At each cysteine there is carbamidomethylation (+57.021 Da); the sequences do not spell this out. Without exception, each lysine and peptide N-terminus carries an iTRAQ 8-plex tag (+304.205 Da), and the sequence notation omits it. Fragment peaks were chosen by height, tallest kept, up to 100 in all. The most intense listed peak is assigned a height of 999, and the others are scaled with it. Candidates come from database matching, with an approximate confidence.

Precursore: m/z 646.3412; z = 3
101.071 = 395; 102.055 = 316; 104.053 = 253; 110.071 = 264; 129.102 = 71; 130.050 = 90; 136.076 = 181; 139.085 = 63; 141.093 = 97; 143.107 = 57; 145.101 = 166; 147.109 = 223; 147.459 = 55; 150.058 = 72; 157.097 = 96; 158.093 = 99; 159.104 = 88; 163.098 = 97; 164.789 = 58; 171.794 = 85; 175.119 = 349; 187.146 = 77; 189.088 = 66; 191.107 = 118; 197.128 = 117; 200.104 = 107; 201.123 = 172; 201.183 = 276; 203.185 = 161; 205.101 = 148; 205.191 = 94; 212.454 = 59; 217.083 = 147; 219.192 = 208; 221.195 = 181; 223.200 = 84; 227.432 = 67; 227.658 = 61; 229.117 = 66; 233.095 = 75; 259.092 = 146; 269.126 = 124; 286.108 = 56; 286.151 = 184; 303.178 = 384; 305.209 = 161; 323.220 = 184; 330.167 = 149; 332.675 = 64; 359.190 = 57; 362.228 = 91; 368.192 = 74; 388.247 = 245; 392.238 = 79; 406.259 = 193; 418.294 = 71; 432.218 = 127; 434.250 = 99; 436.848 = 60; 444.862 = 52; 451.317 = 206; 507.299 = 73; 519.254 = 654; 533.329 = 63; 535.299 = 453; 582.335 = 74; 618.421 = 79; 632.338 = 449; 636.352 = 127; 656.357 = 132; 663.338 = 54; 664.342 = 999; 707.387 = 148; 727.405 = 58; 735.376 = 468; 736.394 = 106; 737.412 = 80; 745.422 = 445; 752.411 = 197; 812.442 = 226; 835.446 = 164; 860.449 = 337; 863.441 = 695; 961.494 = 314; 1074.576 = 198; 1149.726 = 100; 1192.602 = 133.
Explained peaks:
175.119: y1 +R
303.178: y2 +Q
432.218: y3 +E
519.254: y4 +S
632.338: y5 +L
745.422: y6 +L
860.449: y7 +D
961.494: y8 +T
1074.576: y9 +L
406.259: b1 +T
535.299: b2 +E
664.342: b3 +E
735.376: b4 +A
863.441: b5 +Q
1192.602: b8 +LTD
158.093: y1-NH3
286.151: y2-NH3
727.405: y6-H2O
507.299: a2
636.352: a3
707.387: a4
835.446: a5
189.088: internal-TD-CO
200.104: internal-AQ
201.123: internal-LS
217.083: internal-TD
229.117: internal-DL
259.092: internal-EE
330.167: internal-LTD
101.071: immonium Q
102.055: immonium E
Putative IDs:
#1 TEEAQLTDLLSEQR - near certain
PTMs: only the fixed ones
Molecular formula: C74[13C]7H137N22[15N]O31
Calculated monoisotopic mass: 1936.0056 Da
Mass error: -2.0 ppm
Explained intensity: 57%
Backbone bonds with an ion: 13 of 13
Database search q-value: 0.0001
From protein: Rab GTPase-binding effector protein 2 (RABEP2, A0A452FRQ6)
Protein positions: 511-524
Taxon: Capra hircus
Precursor neutral mass: 1936.002 Da
Order not fixed by the main ion series: none

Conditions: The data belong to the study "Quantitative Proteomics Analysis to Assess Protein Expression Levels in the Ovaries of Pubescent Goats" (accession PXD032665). Source species: Capra hircus. Conditions of this sample: strain: Anhui white goat; material: ovary; itraq mix: prepubertal and pubertal ovaries. Proteolytic enzyme: trypsin. Instrument used: Q Exactive HF.